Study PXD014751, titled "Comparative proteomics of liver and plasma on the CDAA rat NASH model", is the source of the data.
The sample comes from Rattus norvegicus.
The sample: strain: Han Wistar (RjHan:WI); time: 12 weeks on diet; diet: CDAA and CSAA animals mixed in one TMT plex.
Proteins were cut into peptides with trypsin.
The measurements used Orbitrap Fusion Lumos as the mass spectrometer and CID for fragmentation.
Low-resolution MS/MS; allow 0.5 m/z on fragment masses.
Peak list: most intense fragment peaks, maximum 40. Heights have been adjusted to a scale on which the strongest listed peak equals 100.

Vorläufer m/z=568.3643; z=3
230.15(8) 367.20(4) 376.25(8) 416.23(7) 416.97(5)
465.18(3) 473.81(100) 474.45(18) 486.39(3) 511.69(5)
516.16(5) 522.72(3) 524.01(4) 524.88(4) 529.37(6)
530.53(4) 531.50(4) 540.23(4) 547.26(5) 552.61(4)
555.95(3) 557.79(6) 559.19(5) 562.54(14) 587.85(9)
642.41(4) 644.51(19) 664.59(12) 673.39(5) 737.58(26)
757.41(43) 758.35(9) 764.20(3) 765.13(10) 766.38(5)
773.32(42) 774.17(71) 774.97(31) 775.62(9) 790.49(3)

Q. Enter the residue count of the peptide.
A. It contains 8 residues.

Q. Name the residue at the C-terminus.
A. Residue: lysine (K).

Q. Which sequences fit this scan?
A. [TMT6plex]-WLLDNVK[TMT6plex]K[TMT6plex], near certain

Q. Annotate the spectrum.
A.
mz,ion
376.25,y1
416.23,b1
473.81,y4(2+)
529.37,b2
531.50,y5(2+)
562.54,p-H2O(3+)
587.85,y6(2+)
642.41,b3
644.51,y7(2+)
664.59,b7(2+)
757.41,b4
758.35,b4 isotope

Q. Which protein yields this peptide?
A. Glycerol kinase (Gk, Q63060), residues 156 to 163.

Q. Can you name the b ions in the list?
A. b1, b2, b3, b4 and b7.

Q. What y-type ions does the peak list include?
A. y1, y4, y5, y6 and y7.

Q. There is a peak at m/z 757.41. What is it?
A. The peak at m/z 757.41 comes from b4, that is, the first 4 residues (WLLD), charge 1+.